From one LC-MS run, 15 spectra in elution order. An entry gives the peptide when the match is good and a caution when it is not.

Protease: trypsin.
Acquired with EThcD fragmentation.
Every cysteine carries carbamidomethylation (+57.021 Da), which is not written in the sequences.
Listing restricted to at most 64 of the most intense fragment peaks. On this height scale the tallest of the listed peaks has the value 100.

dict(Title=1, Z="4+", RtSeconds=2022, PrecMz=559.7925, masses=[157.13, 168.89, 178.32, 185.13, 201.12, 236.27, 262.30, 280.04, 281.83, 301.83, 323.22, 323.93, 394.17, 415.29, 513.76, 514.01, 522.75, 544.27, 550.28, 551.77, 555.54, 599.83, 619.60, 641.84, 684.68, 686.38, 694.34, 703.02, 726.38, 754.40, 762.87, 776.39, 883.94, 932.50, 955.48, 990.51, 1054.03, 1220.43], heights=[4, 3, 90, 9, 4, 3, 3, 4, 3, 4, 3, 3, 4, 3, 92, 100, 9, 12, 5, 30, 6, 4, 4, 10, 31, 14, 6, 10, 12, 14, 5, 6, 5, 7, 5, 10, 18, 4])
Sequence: LAPATSQDPGTGHHHLLIDQK (prob. 90%)
Modifications: none
Monoisotopic mass: 2235.1396 Da
Mass error: +0.6 ppm
Intensity explained: 59%
Measured neutral mass: 2235.141 Da
Ion assignments: y19(3+) (684.68); y19(4+) (513.76); z11(2+) (641.84); z14(2+) (776.39); z16(2+) (883.94); b2 (185.13); c7 (686.38); c10 (955.48); c14(2+) (694.34); c15(2+) (762.87); c18(2+) (932.50); c20(2+) (1054.03); c20(3+) (703.02); a2 (157.13); precursor-17(4+) (555.54); y19(4+) iso1 (514.01)

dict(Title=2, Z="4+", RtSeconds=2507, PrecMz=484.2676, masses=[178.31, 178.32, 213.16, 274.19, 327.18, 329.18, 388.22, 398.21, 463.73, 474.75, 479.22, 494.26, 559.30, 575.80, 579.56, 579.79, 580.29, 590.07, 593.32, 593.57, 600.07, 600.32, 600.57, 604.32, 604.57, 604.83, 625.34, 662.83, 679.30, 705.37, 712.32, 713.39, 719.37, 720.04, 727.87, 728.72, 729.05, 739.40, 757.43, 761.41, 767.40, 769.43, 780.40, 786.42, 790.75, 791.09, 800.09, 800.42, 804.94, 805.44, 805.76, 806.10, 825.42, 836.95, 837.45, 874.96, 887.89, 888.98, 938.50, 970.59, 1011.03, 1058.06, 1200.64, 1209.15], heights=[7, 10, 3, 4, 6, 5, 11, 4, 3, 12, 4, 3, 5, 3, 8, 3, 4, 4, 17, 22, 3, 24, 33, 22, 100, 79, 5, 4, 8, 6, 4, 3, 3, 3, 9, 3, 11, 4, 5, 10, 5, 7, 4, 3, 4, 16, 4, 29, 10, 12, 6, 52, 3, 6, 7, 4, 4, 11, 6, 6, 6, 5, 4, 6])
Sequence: HATALNHSATHLLHAALR (prob. 90%)
Modifications: none
Monoisotopic mass: 1933.0395 Da
Mass error: +0.9 ppm
Intensity explained: 10%
Measured neutral mass: 1933.041 Da
Ion assignments: z14(2+) (769.43); z15(2+) (804.94); c3 (327.18); c4 (398.21); c6 (625.34); c11(2+) (579.79); c14(2+) (761.41); c17(2+) (888.98); c11(2+) iso1 (580.29); z15(2+) iso1 (805.44)

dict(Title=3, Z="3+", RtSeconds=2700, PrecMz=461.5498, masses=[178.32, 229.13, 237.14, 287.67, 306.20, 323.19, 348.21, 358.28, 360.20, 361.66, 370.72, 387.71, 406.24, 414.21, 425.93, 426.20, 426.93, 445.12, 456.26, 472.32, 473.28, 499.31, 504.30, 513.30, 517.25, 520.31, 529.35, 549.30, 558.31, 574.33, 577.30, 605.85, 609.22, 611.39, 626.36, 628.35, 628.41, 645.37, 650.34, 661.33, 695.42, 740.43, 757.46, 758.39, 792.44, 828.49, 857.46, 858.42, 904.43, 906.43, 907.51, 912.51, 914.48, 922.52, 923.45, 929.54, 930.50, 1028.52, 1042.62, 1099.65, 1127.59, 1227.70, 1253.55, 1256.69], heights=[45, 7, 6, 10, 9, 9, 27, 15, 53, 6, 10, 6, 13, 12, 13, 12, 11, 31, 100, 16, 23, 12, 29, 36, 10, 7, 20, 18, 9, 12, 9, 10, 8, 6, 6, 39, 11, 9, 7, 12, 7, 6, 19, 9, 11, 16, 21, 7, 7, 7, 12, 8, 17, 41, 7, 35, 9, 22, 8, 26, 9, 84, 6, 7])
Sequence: HDSGDPIQWAEK (prob. 90%)
Modifications: none
Monoisotopic mass: 1381.6262 Da
Mass error: +1.0 ppm
Intensity explained: 5%
Measured neutral mass: 1381.628 Da
Ion assignments: y5 (661.33); y6(2+) (387.71); z4 (517.25); z6 (758.39); b6 (609.22); b7(2+) (361.66); c11 (1253.55)
Probably mixed in: IKVNGVEATLGQR [z=3] - y3 (360.20); y4 (473.28); y5 (574.33); b6 (611.39); y6 (645.37); b7 (740.43); b9 (912.51); y9 (930.50)

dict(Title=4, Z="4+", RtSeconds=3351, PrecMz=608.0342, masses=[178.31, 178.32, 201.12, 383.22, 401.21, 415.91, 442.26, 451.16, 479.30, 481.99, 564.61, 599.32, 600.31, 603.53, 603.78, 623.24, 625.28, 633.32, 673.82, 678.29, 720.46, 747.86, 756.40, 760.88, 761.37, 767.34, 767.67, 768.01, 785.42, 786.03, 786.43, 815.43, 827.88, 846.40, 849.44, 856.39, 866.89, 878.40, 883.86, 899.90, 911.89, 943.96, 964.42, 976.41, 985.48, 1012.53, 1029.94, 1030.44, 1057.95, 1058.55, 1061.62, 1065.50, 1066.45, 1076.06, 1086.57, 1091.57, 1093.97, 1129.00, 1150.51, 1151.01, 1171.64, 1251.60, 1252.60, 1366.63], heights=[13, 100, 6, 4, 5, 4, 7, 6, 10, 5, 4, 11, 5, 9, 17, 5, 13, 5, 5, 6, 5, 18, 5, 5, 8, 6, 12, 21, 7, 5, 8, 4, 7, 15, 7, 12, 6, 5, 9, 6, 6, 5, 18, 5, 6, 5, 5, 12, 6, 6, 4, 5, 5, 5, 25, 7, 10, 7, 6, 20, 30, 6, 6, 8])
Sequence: IKGYEGPSLECDKCGSEMQLK (prob. 99%)
Modifications: only the fixed ones
Monoisotopic mass: 2428.1073 Da
Mass error: +0.2 ppm
Intensity explained: 34%
Measured neutral mass: 2428.108 Da
Ion assignments: y11(2+) (678.29); z16(2+) (911.89); z17(2+) (976.41); z18(2+) (1057.95); c4 (479.30); c8 (849.44); c10 (1091.57); c11 (1251.60); c12 (1366.63); c13(2+) (747.86); c14(2+) (827.88); c15(2+) (856.39); c16(2+) (899.90); c17(2+) (964.42); c18(2+) (1029.94); c19(2+) (1093.97); c20(2+) (1150.51); c20(3+) (767.34); z9+1 (1065.50); precursor-18(4+) (603.53); precursor-17(4+) (603.78); c20(3+) iso1 (767.67); c20(3+) iso2 (768.01); c11 iso1 (1252.60)

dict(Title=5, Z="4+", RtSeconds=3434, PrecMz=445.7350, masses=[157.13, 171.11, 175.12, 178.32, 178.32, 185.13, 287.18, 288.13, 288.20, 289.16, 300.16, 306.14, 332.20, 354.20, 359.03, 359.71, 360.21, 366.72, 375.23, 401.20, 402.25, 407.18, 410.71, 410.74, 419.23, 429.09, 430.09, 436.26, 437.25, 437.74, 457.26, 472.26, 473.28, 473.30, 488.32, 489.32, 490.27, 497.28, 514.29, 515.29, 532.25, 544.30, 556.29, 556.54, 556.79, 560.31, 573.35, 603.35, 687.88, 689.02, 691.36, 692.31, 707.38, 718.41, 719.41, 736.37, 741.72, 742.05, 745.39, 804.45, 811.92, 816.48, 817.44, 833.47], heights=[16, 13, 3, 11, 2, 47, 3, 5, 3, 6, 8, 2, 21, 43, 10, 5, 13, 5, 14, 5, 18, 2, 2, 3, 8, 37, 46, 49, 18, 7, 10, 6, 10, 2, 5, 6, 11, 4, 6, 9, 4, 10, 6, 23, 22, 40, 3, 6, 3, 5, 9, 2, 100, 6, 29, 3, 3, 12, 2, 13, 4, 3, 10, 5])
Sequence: HHDDLGKDQLYAVLR (prob. 90%)
Modifications: none
Monoisotopic mass: 1778.9064 Da
Mass error: +2.5 ppm
Intensity explained: 3%
Measured neutral mass: 1778.911 Da
Ion assignments: y1 (175.12); y2 (288.20); z12(2+) (687.88); z13(2+) (745.39); c3 (407.18); c6 (692.31); c7(2+) (410.71); c9(2+) (532.25); c14(2+) (811.92)
Probably mixed in: ALFSALNR [z=2] - b2 (185.13); y2 (289.16); b3 (332.20); y3 (402.25); b4 (419.23); y4 (473.28); b5 (490.27); y5 (560.31); b6 (603.35); y6 (707.38)

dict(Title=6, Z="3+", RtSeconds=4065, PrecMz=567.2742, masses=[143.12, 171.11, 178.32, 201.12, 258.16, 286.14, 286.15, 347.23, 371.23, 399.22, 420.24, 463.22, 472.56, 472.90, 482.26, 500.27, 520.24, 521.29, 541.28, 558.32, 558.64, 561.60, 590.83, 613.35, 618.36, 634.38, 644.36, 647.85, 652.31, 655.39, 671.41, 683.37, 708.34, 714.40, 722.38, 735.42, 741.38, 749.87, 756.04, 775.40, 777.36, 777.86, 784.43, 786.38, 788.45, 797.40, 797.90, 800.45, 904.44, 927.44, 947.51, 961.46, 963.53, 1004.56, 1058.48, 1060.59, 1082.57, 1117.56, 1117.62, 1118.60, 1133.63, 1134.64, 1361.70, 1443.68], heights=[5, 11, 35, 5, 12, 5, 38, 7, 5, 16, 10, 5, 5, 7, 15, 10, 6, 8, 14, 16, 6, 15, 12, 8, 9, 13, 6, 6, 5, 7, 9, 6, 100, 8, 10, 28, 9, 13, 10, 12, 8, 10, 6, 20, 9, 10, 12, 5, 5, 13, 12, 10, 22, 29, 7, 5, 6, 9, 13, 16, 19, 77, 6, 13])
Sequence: CSPQELEANPAGALSR (prob. 60%)
Measured neutral mass: 1698.801 Da
Ion assignments: z6 (558.32); z11 (1082.57); y11-17(2+) (541.28); precursor-17(3+) (561.60)
Probably mixed in: GLDITLTTTAK [z=2] - b2 (171.11); b3 (286.14); b4 (399.22); y4 (420.24); b5 (500.27); y5 (521.29); b6 (613.35); y6 (634.38); b7 (714.40); y7 (735.42); y9 (963.53)

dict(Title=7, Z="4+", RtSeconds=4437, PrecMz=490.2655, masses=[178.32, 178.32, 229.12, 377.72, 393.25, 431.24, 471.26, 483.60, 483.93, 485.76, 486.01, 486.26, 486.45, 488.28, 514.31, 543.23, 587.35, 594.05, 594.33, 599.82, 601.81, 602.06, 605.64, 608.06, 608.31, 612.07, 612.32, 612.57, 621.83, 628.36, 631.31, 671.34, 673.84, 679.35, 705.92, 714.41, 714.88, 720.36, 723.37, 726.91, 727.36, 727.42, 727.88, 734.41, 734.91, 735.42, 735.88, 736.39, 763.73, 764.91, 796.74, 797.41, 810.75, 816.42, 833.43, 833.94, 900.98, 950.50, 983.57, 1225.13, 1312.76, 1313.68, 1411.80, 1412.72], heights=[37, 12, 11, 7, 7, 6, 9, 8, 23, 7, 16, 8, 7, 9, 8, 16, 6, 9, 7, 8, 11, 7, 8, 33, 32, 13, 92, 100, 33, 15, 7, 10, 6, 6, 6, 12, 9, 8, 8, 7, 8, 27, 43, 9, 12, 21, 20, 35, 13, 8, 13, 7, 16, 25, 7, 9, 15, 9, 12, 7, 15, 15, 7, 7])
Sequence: YLHSDIDTVERVEIIR (prob. 90%)
Modifications: none
Monoisotopic mass: 1957.0269 Da
Mass error: +3.1 ppm
Intensity explained: 11%
Measured neutral mass: 1957.033 Da
Ion assignments: y6(2+) (393.25); z4 (514.31); z13(2+) (764.91); z14(2+) (833.43); c3 (431.24); c11(2+) (673.84); c12(2+) (723.37); c15(2+) (900.98); precursor-18(4+) (485.76); precursor-17(4+) (486.01); precursor-17(4+) iso1 (486.26); z14(2+) iso1 (833.94)

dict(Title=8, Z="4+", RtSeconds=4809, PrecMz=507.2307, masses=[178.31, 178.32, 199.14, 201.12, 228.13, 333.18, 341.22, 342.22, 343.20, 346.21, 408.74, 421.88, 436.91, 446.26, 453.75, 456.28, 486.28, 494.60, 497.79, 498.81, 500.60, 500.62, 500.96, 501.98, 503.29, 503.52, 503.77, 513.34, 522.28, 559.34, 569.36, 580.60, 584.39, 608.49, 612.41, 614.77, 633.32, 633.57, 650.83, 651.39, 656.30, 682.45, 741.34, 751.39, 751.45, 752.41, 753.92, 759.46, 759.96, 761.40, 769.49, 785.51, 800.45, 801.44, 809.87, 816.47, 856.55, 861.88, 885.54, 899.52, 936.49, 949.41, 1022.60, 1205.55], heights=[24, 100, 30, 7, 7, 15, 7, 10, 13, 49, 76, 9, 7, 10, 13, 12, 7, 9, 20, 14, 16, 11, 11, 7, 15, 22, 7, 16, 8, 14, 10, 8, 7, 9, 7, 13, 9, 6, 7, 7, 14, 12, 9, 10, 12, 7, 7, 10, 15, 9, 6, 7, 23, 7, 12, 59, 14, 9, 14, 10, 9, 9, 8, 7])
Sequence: TWLDEHGVSYEFHDYK (prob. 90%)
Modifications: none
Monoisotopic mass: 2024.8905 Da
Mass error: +1.6 ppm
Intensity explained: 5%
Measured neutral mass: 2024.894 Da
Ion assignments: z10(2+) (614.77); z14(2+) (861.88); c10 (1205.55); c12(2+) (741.34); c13(2+) (809.87)

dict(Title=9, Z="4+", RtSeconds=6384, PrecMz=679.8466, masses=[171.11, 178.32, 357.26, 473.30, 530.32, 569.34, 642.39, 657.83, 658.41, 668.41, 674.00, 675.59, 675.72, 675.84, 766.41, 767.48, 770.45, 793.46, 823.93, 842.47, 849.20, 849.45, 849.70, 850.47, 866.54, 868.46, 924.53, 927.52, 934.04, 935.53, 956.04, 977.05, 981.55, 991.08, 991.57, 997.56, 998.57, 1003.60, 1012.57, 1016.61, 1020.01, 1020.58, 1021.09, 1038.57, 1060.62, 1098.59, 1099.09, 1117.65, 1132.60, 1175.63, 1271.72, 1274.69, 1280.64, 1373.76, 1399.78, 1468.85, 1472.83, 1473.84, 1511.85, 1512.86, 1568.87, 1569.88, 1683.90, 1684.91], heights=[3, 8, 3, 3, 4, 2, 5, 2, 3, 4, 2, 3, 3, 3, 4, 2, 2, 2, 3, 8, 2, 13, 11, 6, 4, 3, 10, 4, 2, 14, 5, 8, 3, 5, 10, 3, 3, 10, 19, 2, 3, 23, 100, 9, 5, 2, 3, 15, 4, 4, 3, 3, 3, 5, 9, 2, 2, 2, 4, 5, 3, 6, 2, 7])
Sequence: QTCDEVLKELGIKNDPQLELAM(+15.99)R (prob. 60%)
Measured neutral mass: 2715.357 Da
Ion assignments: z11(2+) (657.83); z19(2+) (1098.59); c13(2+) (766.41); precursor-17(4+) (675.59); precursor-17(4+) iso1 (675.84); z19(2+) iso1 (1099.09)

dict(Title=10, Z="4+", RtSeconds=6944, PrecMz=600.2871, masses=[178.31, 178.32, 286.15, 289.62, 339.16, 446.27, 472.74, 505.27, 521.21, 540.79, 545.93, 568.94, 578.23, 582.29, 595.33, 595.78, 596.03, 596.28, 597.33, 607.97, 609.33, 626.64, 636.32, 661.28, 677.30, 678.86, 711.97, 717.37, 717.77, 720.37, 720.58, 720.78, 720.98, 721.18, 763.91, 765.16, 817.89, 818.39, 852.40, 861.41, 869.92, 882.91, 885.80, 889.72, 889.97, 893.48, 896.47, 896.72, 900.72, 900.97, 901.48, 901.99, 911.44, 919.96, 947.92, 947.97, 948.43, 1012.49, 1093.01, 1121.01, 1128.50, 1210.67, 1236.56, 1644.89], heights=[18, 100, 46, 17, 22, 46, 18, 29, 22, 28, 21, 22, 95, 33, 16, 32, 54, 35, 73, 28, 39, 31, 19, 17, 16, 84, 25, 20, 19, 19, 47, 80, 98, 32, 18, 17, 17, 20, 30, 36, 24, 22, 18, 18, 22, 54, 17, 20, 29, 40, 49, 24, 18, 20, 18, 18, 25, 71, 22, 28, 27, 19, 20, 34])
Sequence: KDPFMLHYNFPPFSVGECGR (prob. 90%)
Modifications: only the fixed ones
Monoisotopic mass: 2397.1034 Da
Mass error: +6.6 ppm
Intensity explained: 35%
Measured neutral mass: 2397.119 Da
Ion assignments: y4 (521.21); y5 (578.23); y5(2+) (289.62); y6 (677.30); y6(2+) (339.16); z6 (661.28); z11 (1236.56); z16(2+) (947.92); b13(2+) (817.89); b14(2+) (861.41); b16(3+) (626.64); c4 (505.27); c5 (636.32); c9(2+) (582.29); c14(2+) (869.92); c16(2+) (947.97); c17(2+) (1012.49); c19(2+) (1121.01); b7-17 (852.40); precursor-18(4+) (595.78); precursor-17(4+) (596.03); precursor-17(4+) iso1 (596.28); b13(2+) iso1 (818.39); z16(2+) iso1 (948.43)

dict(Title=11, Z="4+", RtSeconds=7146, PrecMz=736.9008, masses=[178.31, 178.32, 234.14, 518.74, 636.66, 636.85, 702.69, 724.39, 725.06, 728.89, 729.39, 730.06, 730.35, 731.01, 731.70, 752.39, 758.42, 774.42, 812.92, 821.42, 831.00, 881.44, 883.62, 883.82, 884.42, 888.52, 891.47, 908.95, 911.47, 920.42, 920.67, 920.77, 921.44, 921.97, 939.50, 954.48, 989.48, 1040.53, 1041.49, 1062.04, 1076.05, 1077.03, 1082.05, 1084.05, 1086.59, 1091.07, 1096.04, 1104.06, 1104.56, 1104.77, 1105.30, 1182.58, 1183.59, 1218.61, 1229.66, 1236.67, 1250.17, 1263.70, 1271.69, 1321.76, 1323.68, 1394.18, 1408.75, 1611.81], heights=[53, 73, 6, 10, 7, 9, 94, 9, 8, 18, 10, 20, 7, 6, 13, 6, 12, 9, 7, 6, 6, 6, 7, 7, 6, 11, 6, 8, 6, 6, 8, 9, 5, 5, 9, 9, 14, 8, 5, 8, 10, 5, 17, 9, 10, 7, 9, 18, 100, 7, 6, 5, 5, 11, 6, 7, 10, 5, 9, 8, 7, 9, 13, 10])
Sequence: ILGM(+15.99)VPHATIVGVKPIDDWQPVAAAAMK (prob. 60%)
Measured neutral mass: 2943.574 Da
Ion assignments: y8 (758.42); z15(2+) (812.92); c13 (1321.76); c24(2+) (1271.69); y18-18(2+) (939.50)

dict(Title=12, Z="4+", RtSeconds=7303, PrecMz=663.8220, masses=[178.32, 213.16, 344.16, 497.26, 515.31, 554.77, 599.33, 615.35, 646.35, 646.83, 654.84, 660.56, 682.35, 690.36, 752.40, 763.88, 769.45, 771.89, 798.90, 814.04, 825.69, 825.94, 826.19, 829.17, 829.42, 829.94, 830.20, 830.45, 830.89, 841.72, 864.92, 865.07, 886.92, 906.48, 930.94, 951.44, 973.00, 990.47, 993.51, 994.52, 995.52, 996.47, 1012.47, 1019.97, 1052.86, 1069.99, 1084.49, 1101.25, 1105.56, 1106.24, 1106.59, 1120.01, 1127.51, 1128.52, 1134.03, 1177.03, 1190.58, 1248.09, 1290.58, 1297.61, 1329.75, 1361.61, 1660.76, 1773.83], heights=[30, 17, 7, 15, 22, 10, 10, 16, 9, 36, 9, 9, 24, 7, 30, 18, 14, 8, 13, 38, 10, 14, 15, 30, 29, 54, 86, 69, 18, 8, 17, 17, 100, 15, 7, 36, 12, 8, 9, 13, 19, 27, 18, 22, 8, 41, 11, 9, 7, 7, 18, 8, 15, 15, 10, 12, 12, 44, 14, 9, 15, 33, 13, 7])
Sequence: LVANAEHEDMYAAIDSLYDKLDR (prob. 99%)
Modifications: none
Monoisotopic mass: 2651.2537 Da
Mass error: +1.9 ppm
Intensity explained: 59%
Measured neutral mass: 2651.259 Da
Ion assignments: y5 (646.35); y11(2+) (654.84); y12(2+) (690.36); y13(2+) (771.89); y21(3+) (814.04); z4 (515.31); z7 (906.48); z8 (993.51); z8(2+) (497.26); z9(2+) (554.77); z11(2+) (646.83); z12(2+) (682.35); z13(2+) (763.88); z15(2+) (886.92); z16(2+) (951.44); z17(2+) (1019.97); z18(2+) (1084.49); z19(2+) (1120.01); z20(2+) (1177.03); z22(3+) (841.72); b2 (213.16); c6 (615.35); c7 (752.40); c9 (996.47); c10 (1127.51); c11 (1290.58); c12 (1361.61); c15 (1660.76); c15(2+) (830.89); c17(2+) (930.94); c18(2+) (1012.47); c19(2+) (1069.99); c20(2+) (1134.03); c21(2+) (1190.58); c22(2+) (1248.09); z8+1 (994.52); z15+1 (1773.83); c10 iso1 (1128.52)

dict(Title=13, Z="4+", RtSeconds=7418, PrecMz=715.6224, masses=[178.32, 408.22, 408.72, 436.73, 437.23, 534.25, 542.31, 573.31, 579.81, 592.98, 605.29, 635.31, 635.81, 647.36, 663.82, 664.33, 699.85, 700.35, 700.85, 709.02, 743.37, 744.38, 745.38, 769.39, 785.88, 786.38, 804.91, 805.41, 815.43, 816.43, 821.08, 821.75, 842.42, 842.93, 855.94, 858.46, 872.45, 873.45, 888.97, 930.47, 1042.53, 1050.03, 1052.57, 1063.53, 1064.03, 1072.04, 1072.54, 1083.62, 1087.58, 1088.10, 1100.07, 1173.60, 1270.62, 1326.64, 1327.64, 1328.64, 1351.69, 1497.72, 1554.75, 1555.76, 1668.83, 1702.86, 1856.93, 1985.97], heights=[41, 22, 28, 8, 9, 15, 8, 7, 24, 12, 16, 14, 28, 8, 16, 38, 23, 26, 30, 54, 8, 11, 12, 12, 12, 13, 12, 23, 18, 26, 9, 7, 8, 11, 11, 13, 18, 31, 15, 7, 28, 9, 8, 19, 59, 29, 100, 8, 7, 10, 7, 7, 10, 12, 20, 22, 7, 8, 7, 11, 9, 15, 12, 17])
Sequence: GLEVGVCGLDEKLDLSNPESMSILKR (prob. 60%)
Measured neutral mass: 2858.460 Da
Ion assignments: y22(3+) (821.08); z10(2+) (579.81); c16 (1702.86); c25(2+) (1351.69); b24-17(2+) (1270.62)
Probably mixed in: IMDVLGNPIDEAGPIATEER [z=3] - y4 (534.25); y5 (605.29); b7 (743.37); y7 (815.43); y8 (872.45)

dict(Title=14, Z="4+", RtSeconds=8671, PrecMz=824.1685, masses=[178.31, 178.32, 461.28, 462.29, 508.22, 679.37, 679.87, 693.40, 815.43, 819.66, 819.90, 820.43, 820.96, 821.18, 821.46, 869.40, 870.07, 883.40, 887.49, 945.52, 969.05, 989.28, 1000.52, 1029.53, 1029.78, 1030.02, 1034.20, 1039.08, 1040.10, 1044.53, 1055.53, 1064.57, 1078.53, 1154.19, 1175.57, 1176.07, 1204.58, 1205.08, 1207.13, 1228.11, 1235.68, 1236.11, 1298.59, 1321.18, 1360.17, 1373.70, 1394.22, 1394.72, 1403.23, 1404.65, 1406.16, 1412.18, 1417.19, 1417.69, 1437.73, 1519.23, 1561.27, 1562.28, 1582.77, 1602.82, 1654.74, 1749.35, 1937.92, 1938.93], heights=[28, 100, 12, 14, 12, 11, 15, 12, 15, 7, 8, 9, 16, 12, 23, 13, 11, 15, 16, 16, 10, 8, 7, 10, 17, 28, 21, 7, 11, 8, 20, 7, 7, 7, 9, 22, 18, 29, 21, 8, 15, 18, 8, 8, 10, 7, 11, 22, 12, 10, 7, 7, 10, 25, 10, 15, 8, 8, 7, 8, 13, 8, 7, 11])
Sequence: SCGVSFLDSPTEM(+15.99)LPVALHYLGLPTDTTKK (prob. 90%)
Modifications: oxidation on M13
Monoisotopic mass: 3292.6360 Da
Mass error: +2.7 ppm
Intensity explained: 40%
Measured neutral mass: 3292.645 Da
Ion assignments: z4 (461.28); z8 (887.49); z12(2+) (679.37); z15(2+) (820.96); z25(2+) (1394.22); z26(2+) (1437.73); c5 (508.22); c8 (883.40); c15 (1654.74); c18 (1937.92); c21(2+) (1176.07); c22(2+) (1204.58); c25(2+) (1360.17); c26(2+) (1417.69); c29(3+) (1055.53); z4+1 (462.29); z9+1 (945.52); precursor-18(4+) (819.66); precursor-17(4+) (819.90); z12(2+) iso1 (679.87); z15(2+) iso1 (821.46); c22(2+) iso1 (1205.08); z25(2+) iso1 (1394.72); c18 iso1 (1938.93)

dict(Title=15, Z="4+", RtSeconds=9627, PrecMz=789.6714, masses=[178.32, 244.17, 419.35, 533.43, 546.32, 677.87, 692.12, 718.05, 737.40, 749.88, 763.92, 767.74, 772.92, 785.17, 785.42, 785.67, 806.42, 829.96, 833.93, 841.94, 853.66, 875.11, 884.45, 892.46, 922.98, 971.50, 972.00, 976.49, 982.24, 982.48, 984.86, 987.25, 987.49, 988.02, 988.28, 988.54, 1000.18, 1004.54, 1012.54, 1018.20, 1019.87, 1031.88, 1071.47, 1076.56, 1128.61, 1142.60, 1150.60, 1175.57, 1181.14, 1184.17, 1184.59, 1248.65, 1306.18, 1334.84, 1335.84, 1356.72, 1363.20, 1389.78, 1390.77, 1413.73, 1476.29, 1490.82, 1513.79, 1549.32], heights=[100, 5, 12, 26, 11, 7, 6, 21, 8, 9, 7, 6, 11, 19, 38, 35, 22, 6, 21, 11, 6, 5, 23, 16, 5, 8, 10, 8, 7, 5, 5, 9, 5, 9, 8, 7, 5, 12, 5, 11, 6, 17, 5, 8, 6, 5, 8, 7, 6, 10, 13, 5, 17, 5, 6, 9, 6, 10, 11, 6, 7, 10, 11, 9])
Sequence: STLINNTLFPLSATALNGATTLEAAAHDSIK (prob. 90%)
Modifications: none
Monoisotopic mass: 3154.6510 Da
Mass error: +1.7 ppm
Intensity explained: 46%
Measured neutral mass: 3154.656 Da
Ion assignments: y15(2+) (749.88); y16(2+) (806.42); y17(2+) (841.94); y18(2+) (892.46); y20(2+) (971.50); y22(2+) (1076.56); y22(3+) (718.05); z17(2+) (833.93); z18(2+) (884.45); z26(2+) (1306.18); z27(2+) (1363.20); z29(2+) (1476.29); z30(3+) (1018.20); b9 (1004.54); c5 (546.32); c13 (1389.78); c14 (1490.82); c28(2+) (1413.73); c30(2+) (1513.79); y25-17(2+) (1248.65); precursor-18(4+) (785.17); precursor-17(4+) (785.42); precursor-17(4+) iso1 (785.67); y20(2+) iso1 (972.00)